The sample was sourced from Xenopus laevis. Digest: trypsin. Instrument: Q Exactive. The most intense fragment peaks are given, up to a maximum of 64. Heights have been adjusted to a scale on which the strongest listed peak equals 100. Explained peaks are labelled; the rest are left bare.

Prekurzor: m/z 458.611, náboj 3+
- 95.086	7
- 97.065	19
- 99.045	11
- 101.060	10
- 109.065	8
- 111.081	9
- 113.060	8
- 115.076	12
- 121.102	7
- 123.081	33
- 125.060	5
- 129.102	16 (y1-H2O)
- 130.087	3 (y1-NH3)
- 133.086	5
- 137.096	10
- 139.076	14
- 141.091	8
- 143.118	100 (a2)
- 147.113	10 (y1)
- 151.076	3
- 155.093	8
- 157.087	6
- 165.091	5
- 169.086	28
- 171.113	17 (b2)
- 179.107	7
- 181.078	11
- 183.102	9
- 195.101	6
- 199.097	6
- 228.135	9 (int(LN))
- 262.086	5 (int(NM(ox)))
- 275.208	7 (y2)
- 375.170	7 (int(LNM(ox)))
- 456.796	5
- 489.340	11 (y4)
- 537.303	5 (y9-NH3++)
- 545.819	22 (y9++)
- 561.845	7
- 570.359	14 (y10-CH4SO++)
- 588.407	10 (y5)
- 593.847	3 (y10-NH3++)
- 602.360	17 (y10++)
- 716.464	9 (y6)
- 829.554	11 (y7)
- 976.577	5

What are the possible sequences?
1. GILNM(ox)LQVTIKK (confident)

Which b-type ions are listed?
b2.